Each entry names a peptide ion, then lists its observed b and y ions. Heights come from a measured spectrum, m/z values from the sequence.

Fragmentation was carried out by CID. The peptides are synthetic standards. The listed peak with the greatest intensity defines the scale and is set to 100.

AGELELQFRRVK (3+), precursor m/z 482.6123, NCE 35
129.066 1 b2+
147.113 1 y1+
246.181 1 y2+
258.108 16 b3+
279.695 1 y4++
353.230 4 y5++
371.193 8 b4+
402.282 1 y3+
417.259 8 y6++
473.801 46 y7++
500.235 3 b5+
538.322 64 y8++
594.864 100 y9++
613.319 1 b6+
650.362 19 b11++
659.385 67 y10++
687.896 54 y11++
705.452 1 y5+
741.378 1 b7+
833.510 1 y6+
946.594 1 y7+

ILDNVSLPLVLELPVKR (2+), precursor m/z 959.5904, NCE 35
303.214 1 y2+
342.202 1 b3+
402.282 1 y3+
456.245 1 b4+
477.311 1 y8++
499.335 10 y4+
555.314 4 b5+
582.379 3 y10++
612.419 11 y5+
642.346 4 b6+
682.437 3 y12++
731.971 2 y13++
741.462 9 y6+
755.430 6 b7+
788.993 10 y14++
846.506 7 y15++
852.483 1 b8+
854.546 18 y7+
872.535 1 b16++
903.048 3 y16++
953.614 2 y8+
965.567 1 b9+
1064.635 2 b10+
1066.698 3 y9+
1163.751 100 y10+
1177.719 1 b11+
1276.835 11 y11+
1306.762 1 b12+
1363.867 30 y12+
1419.846 1 b13+
1462.936 2 y13+
1516.899 1 b14+
1576.979 1 y14+
1615.967 1 b15+
1692.005 1 y15+
1744.062 1 b16+

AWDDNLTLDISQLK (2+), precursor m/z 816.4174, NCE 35
258.124 6 b2+
260.197 4 y2+
373.151 5 b3+
388.255 5 y3+
408.745 1 y7++
459.269 1 y8++
475.287 45 y4+
488.178 5 b4+
515.811 1 y9++
588.372 27 y5+
602.221 5 b5+
630.346 1 y11++
687.859 4 y12++
703.398 58 y6+
715.305 34 b6+
780.899 4 y13++
816.352 1 b7+
816.483 1 y7+
917.530 100 y8+
929.436 10 b8+
1030.614 21 y9+
1044.463 10 b9+
1144.657 12 y10+
1157.547 20 b10+
1244.579 4 b11+
1259.684 13 y11+
1372.638 5 b12+
1374.711 30 y12+
1485.722 9 b13+
1560.790 1 y13+

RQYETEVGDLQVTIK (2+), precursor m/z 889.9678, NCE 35
260.197 2 y2+
285.167 2 b2+
361.245 14 y3+
437.256 2 y8++
448.230 4 b3+
453.719 5 b7++
460.313 12 y4+
482.230 1 b8++
539.744 9 b9++
551.311 1 y10++
577.273 23 b4+
588.372 8 y5+
596.286 20 b10++
660.315 15 b11++
666.356 6 y12++
678.321 12 b5+
701.456 69 y6+
709.849 13 b12++
760.373 16 b13++
807.363 44 b6+
816.483 11 y7+
816.915 11 b14++
873.504 62 y8+
906.432 30 b7+
963.453 7 b8+
972.572 16 y9+
1078.480 100 b9+
1101.615 2 y10+
1191.564 29 b10+
1202.663 18 y11+
1319.623 23 b11+
1331.705 2 y12+
1418.691 25 b12+
1494.769 1 y13+
1519.739 14 b13+
1622.827 2 y14+
1632.823 13 b14+

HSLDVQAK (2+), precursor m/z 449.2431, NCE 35
147.113 15 y1+
218.150 29 y2+
225.098 54 b2+
276.642 7 b5++
337.198 1 y6++
338.182 2 b3+
340.672 8 b6++
346.208 17 y3+
445.277 19 y4+
453.209 9 b4+
552.278 11 b5+
560.304 18 y5+
673.388 75 y6+
680.336 27 b6+
751.373 34 b7+
760.420 100 y7+

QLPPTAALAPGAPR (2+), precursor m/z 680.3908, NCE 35
242.150 1 b2+
272.172 2 y2+
339.203 1 b3+
341.206 1 y7++
343.209 1 y3+
376.724 1 y8++
400.230 1 y4+
412.243 1 y9++
497.283 13 y5+
511.293 1 y11++
537.303 1 b5+
559.819 100 y12++
568.320 7 y6+
608.340 1 b6+
616.362 1 y13++
752.441 3 y8+
792.461 1 b8+
823.478 1 y9+
863.499 3 b9+
924.526 1 y10+
1017.573 1 b11+
1021.579 1 y11+
1088.610 1 b12+
1118.632 10 y12+
1185.663 1 b13+
1231.716 1 y13+

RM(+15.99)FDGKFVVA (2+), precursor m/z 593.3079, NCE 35
189.123 3 y2+
282.181 1 y5++
288.192 2 y3+
304.144 2 b2+
312.134 1 b5++
368.205 2 y7++
376.181 3 b6++
435.260 6 y4+
449.716 20 b7++
451.212 5 b3+
499.250 100 b8++
515.257 1 y9++
548.784 80 b9++
563.355 5 y5+
566.239 27 b4+
620.377 12 y6+
623.261 7 b5+
735.404 1 y7+
751.356 20 b6+
882.472 1 y8+
898.424 8 b7+
997.492 10 b8+
1029.507 1 y9+
1096.561 1 b9+

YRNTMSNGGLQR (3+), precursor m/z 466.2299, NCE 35
152.092 1 y2++
175.119 16 y1+
208.634 4 y3++
217.611 1 b3++
237.145 5 y4++
265.656 14 y5++
268.135 11 b4++
303.178 51 y2+
320.172 100 b2+
322.677 34 y6++
333.655 56 b5++
366.193 40 y7++
377.171 36 b6++
416.262 51 y3+
431.714 13 y8++
434.193 59 b7++
434.215 59 b3+
462.703 1 b8++
473.283 44 y4+
482.237 21 y9++
491.214 11 b9++
530.305 85 y5+
535.262 30 b4+
539.259 26 y10++
547.756 13 b10++
611.785 8 b11++
617.309 7 y11++
644.347 32 y6+
666.303 58 b5+
731.379 54 y7+
753.335 21 b6+
862.420 2 y8+
867.378 5 b7+
924.399 1 b8+
963.468 1 y9+
981.421 1 b9+
1077.511 1 y10+
1094.505 1 b10+

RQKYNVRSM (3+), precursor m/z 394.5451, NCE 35
143.087 1 b2++
150.058 6 y1+
197.099 1 y3++
207.135 2 b3++
237.090 10 y2+
285.167 19 b2+
288.666 56 b4++
345.688 77 b5++
385.187 28 y6++
393.191 1 y3+
413.262 81 b3+
449.234 5 y7++
473.272 10 b7++
492.260 98 y4+
513.263 2 y8++
576.325 13 b4+
606.303 100 y5+
690.368 2 b5+
769.366 15 y6+
789.437 1 b6+
897.461 3 y7+
1025.520 1 y8+

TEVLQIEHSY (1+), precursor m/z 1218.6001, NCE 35
406.172 13 y3+
443.250 3 b4+
535.215 13 y4+
571.309 8 b5+
648.299 17 y5+
684.393 12 b6+
776.357 11 y6+
813.435 12 b7+
889.441 16 y7+
950.494 61 b8+
988.510 18 y8+
1037.526 100 b9+
1117.552 1 y9+

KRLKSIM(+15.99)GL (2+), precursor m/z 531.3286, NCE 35
189.123 5 y2+
263.695 1 b4++
285.203 16 b2+
307.211 1 b5++
332.689 1 y6++
336.159 36 y3+
363.753 10 b6++
389.231 2 y7++
398.287 9 b3+
437.271 100 b7++
449.243 9 y4+
465.781 48 b8++
467.281 21 y8++
526.382 35 b4+
536.275 1 y5+
613.414 7 b5+
664.370 6 y6+
726.498 66 b6+
777.454 17 y7+
873.534 4 b7+
930.555 1 b8+
933.555 7 y8+

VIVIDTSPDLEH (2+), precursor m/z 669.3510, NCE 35
213.160 26 b2+
285.119 1 y2+
312.228 40 b3+
349.161 1 y6++
398.203 4 y3+
425.312 17 b4+
457.199 1 y8++
513.230 3 y4+
513.741 3 y9++
540.339 18 b5+
563.275 43 y10++
610.283 66 y5+
619.817 4 y11++
641.387 22 b6+
697.315 47 y6+
728.419 19 b7+
798.363 46 y7+
825.472 1 b8+
913.390 100 y8+
940.499 1 b9+
1026.474 75 y9+
1053.583 2 b10+
1125.542 63 y10+
1182.625 2 b11+
1238.626 1 y11+

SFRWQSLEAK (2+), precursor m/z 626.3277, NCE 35
218.150 23 y2+
235.108 2 b2+
274.158 19 y5++
338.187 1 y6++
347.193 4 y3+
353.177 1 b5++
391.209 7 b3+
396.693 1 b6++
431.227 2 y7++
453.235 2 b7++
460.277 4 y4+
509.277 6 y8++
517.756 3 b8++
547.309 27 y5+
553.275 6 b9++
577.288 7 b4+
582.812 10 y9++
675.367 4 y6+
705.347 17 b5+
792.379 11 b6+
861.446 11 y7+
905.463 25 b7+
1017.548 4 y8+
1034.505 100 b8+
1105.542 41 b9+
1164.616 1 y9+